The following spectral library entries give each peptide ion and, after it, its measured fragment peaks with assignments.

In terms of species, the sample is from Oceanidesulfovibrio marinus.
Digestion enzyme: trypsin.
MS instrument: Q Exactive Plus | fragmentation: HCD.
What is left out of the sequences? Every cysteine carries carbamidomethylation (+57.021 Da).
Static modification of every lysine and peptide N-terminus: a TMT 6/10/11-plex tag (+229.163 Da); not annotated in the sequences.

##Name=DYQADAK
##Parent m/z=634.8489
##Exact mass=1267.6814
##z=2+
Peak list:
(1111.57,45)
(1110.56,20)
(1039.53,12)
(924.50,19) "y6+"
(893.42,8) "b6+"
(822.38,62) "b5+"
(761.44,9) "y5+"
(707.36,11) "b4+"
(626.34,16) "prec-NH3++"
(625.84,9) "prec-H2O++"
(625.34,5)
(623.88,19)
(608.32,6) "a3+"
(607.34,23)
(604.30,12)
(602.84,22)
(602.34,21)
(570.34,20)
(562.34,13) "y3+"
(508.26,17) "b2+"
(480.26,7) "a2+"
(472.27,23)
(471.31,10)
(447.31,100) "y2+"
(421.26,36)
(413.07,4)
(376.27,21) "y1+"
(358.23,6)
(345.20,44) "b1+"
(305.16,8)
(273.21,7)
(248.18,28)
(230.17,56) "tag ion"
(220.20,9)
(220.18,7)
(175.12,27)
(158.72,6)
(158.71,7)
(158.09,7)
(110.07,14)
Estimated confidence: 99%